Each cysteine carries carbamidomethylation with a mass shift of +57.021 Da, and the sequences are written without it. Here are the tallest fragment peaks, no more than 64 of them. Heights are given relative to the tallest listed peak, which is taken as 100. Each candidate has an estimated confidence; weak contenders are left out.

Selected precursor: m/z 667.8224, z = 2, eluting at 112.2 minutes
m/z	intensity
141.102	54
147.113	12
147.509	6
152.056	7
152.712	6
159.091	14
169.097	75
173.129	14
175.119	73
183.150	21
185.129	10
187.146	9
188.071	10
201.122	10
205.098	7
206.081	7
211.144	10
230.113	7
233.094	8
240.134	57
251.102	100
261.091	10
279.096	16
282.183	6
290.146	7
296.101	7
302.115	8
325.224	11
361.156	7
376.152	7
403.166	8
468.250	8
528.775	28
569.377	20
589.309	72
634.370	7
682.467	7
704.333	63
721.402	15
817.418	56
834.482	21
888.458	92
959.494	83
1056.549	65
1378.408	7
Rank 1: DYPAAIDWLDR [very high, 99%]
Calculated mass: 1333.6303 Da; Precursor error: -0.0 ppm; Matched intensity: 78%; Cleavages seen: 8 of 10; From protein: Tetratricopeptide TPR_2 repeat protein (Rmet_0292, Q1LRP8); Protein's organism: Cupriavidus metallidurans; Observed mass: 1333.630 Da; Order taken from the database: D1-Y2, W8-L9
Explained peaks: 251.102 a2+, 888.458 y7+, 959.494 y8+, 169.097 int(PA), 175.119 y1+, 589.309 y4+, 1056.549 y9+, 704.333 y5+, 240.134 int(PAA), 817.418 y6+, 141.102 int(PA-CO), 528.775 y9++, 279.096 b2+, 159.091 immonium W, 261.091 b2-H2O+, 185.129 int(AI), 302.115 int(DW), 376.152 b3+, 290.146 y2+

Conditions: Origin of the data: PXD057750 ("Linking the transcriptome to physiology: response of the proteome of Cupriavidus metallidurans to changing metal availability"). The origin of the sample is Cupriavidus metallidurans CH34. Sample details: medium: Tris-buffered mineral salt medium with sodium gluconate. Proteolysis: trypsin. The peptide ions were fragmented by HCD; the mass spectrometer was Orbitrap Exploris 480.